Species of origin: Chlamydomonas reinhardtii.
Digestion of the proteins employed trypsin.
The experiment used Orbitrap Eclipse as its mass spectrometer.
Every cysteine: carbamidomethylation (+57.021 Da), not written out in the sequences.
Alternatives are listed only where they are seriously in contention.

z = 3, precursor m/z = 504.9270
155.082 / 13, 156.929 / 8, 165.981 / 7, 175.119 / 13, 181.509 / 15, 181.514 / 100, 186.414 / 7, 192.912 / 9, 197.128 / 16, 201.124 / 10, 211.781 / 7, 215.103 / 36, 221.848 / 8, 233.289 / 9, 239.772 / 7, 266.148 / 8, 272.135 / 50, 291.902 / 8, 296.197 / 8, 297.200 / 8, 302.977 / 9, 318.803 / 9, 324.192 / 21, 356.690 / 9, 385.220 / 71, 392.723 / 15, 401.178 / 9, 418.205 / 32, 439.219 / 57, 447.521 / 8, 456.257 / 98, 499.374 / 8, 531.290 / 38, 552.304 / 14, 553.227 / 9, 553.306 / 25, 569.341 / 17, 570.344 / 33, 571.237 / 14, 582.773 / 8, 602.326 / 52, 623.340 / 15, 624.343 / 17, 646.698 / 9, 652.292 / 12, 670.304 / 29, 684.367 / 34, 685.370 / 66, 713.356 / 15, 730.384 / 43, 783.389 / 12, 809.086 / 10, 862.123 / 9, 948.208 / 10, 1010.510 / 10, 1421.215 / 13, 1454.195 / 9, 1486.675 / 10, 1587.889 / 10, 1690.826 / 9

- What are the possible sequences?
  GPVSDDVLQAINER
Match probability: 0.99
Close rivals: none

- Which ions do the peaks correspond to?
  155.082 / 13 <b2>, 156.929 / 8 <?>, 165.981 / 7 <?>, 175.119 / 13 <y1>, 181.509 / 15 <?>, 181.514 / 100 <?>, 186.414 / 7 <?>, 192.912 / 9 <?>, 197.128 / 16 <?>, 201.124 / 10 <?>, 211.781 / 7 <?>, 215.103 / 36 <?>, 221.848 / 8 <?>, 233.289 / 9 <?>, 239.772 / 7 <?>, 266.148 / 8 <y4++>, 272.135 / 50 <?>, 291.902 / 8 <?>, 296.197 / 8 <?>, 297.200 / 8 <?>, 302.977 / 9 <?>, 318.803 / 9 <?>, 324.192 / 21 <?>, 356.690 / 9 <y6-H2O++>, 385.220 / 71 <?>, 392.723 / 15 <?>, 401.178 / 9 <y3-NH3>, 418.205 / 32 <y3>, 439.219 / 57 <?>, 447.521 / 8 <?>, 456.257 / 98 <?>, 499.374 / 8 <?>, 531.290 / 38 <y4>, 552.304 / 14 <?>, 553.227 / 9 <b6-H2O>, 553.306 / 25 <?>, 569.341 / 17 <?>, 570.344 / 33 <?>, 571.237 / 14 <b6>, 582.773 / 8 <?>, 602.326 / 52 <y5>, 623.340 / 15 <?>, 624.343 / 17 <?>, 646.698 / 9 <?>, 652.292 / 12 <b7-H2O>, 670.304 / 29 <b7>, 684.367 / 34 <?>, 685.370 / 66 <?>, 713.356 / 15 <y6-NH3>, 730.384 / 43 <y6>, 783.389 / 12 <b8>, 809.086 / 10 <?>, 862.123 / 9 <?>, 948.208 / 10 <?>, 1010.510 / 10 <?>, 1421.215 / 13 <?>, 1454.195 / 9 <?>, 1486.675 / 10 <?>, 1587.889 / 10 <?>, 1690.826 / 9 <?>

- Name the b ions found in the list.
  b2, b6, b7 and b8.

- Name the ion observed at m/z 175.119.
  Identity of m/z 175.119: y1 - the last residue (R), charge 1+.